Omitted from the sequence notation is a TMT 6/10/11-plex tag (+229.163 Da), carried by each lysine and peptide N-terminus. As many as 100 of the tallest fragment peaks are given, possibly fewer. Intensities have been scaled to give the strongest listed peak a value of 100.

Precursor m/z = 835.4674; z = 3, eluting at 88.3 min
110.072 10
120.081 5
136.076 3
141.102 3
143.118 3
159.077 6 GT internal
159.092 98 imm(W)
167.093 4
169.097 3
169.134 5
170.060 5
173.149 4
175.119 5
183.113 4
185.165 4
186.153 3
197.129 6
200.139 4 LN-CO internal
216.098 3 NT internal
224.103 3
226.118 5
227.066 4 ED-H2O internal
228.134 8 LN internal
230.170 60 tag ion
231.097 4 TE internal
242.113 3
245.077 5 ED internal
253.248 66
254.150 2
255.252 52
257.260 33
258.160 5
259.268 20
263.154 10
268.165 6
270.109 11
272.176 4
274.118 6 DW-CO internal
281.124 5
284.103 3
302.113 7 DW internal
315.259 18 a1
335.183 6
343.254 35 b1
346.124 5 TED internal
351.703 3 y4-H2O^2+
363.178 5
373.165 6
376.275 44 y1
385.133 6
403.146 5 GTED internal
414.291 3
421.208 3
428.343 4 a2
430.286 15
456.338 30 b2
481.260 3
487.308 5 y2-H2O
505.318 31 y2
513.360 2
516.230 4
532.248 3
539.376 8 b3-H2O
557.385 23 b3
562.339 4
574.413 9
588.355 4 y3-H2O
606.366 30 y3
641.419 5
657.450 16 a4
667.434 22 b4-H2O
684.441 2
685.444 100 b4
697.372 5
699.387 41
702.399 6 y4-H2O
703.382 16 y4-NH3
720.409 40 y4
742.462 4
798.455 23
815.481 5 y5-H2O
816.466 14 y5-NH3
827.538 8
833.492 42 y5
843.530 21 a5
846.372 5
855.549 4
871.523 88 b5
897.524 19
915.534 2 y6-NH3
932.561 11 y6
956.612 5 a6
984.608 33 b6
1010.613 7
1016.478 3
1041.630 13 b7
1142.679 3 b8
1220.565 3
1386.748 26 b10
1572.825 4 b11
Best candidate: IITQWIGTEDWVLNTEK (99%)
PTMs: only the fixed ones | Theoretical neutral mass: 2503.3728 Da | Intensity explained: 65% | Bond coverage: 15 of 16 | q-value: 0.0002 | Organism: Pisum sativum | Neutral mass: 2503.380 Da

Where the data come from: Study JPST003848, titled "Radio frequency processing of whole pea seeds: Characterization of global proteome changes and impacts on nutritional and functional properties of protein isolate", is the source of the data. This sample is of Lathyrus oleraceus subsp. oleraceus origin. Sample details: material: seed protein isolate. Proteins were digested with trypsin. The spectra were recorded on Q Exactive.